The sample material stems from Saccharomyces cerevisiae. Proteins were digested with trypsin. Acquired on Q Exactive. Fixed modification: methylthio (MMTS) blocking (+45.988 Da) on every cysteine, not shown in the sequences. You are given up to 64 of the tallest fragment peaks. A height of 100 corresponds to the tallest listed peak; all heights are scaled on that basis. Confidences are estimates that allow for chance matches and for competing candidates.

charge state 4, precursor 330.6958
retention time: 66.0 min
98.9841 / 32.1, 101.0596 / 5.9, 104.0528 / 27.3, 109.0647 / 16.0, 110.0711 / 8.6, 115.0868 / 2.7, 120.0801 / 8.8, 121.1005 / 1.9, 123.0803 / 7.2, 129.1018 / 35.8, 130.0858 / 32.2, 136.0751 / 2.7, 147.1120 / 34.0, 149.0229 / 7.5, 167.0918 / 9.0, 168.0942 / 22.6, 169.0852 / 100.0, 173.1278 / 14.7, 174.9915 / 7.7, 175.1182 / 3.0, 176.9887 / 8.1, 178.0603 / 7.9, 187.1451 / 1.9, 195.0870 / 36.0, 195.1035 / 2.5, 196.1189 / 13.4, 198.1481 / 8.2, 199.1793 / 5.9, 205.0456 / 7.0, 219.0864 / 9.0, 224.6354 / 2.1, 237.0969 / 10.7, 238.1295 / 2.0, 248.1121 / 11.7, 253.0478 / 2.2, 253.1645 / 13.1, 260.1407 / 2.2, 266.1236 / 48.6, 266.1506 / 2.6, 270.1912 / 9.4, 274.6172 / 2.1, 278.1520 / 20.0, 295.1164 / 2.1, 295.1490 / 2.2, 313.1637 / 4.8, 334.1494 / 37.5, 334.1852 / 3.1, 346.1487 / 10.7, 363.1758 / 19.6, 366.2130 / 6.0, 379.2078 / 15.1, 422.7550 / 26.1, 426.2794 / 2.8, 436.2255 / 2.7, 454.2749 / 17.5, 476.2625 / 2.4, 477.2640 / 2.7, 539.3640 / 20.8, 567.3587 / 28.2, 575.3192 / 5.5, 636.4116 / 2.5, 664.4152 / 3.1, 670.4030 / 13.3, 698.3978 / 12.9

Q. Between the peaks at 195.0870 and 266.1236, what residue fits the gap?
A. The difference is 71.0366, which corresponds to alanine (A), residue mass 71.0371.

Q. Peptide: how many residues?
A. Length: 12 residues.

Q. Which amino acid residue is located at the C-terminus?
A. The residue is lysine (K).

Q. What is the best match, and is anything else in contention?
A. GHAPLIRPSIMK, confident, 99%

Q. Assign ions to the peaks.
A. 104.0528 -> imm(M) | 110.0711 -> imm(H) | 129.1018 -> y(1)-H2O | 130.0858 -> y(1)-NH3 | 147.1120 -> y(1) | 167.0918 -> a(2) | 195.0870 -> b(2) | 196.1189 -> y(3)++ | 238.1295 -> a(3) | 248.1121 -> b(3)-H2O | 260.1407 -> y(2)-H2O | 266.1236 -> b(3) | 278.1520 -> y(2) | 363.1758 -> b(4) | 366.2130 -> y(6)++ | 422.7550 -> y(7)++ | 454.2749 -> IRPS internal | 476.2625 -> b(5) | 575.3192 -> y(5) | 664.4152 -> PLIRPS internal